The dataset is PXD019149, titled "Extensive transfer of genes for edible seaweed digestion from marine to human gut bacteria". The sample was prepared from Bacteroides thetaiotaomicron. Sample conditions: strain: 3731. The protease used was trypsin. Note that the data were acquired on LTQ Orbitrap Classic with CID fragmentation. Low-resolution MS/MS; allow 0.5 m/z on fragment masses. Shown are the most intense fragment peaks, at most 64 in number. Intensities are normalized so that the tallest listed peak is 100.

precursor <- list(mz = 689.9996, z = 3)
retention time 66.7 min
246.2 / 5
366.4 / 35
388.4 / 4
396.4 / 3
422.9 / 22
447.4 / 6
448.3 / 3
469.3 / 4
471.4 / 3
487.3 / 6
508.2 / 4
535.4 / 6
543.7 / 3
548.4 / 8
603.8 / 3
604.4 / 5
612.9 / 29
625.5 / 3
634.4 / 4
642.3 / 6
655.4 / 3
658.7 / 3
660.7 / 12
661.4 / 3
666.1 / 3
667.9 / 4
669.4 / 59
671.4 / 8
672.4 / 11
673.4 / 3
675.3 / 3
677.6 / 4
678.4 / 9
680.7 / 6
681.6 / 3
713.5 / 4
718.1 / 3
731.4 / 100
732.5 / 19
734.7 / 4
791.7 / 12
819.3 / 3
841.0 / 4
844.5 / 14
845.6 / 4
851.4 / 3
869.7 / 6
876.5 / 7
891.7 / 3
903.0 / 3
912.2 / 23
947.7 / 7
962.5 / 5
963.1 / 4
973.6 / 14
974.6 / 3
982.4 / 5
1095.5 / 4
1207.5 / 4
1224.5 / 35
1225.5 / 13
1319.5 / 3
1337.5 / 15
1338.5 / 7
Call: DGNSINAM(+15.99)YLELPVM(+15.99)AAAR
Confidence: confident, 99%
Mass error: +0.2 ppm
Explained peaks:
- y(2), 246.2
- y(7)++, 366.4
- y(4), 388.4
- y(8)++, 422.9
- b(5)-H2O, 469.3
- y(5), 535.4
- b(10)++, 548.4
- b(11)-H2O++, 603.8
- b(11)++, 612.9
- y(11)++, 625.5
- y(6), 634.4
- b(7)-NH3, 655.4
- b(12)-H2O++, 660.7
- b(12)++, 669.4
- b(7), 672.4
- b(7) iso1, 673.4
- y(7)-H2O, 713.5
- y(7), 731.4
- y(7) iso1, 732.5
- y(13)++, 734.7
- y(14)++, 791.7
- b(8), 819.3
- b(15)++, 841.0
- y(8), 844.5
- y(8) iso1, 845.6
- b(16)++, 876.5
- y(16)++, 891.7
- b(17)++, 912.2
- b(18)++, 947.7
- y(9), 973.6
- y(9) iso1, 974.6
- b(9), 982.4
- b(10), 1095.5
- b(11), 1224.5
- b(11) iso1, 1225.5
- b(12), 1337.5
- b(12) iso1, 1338.5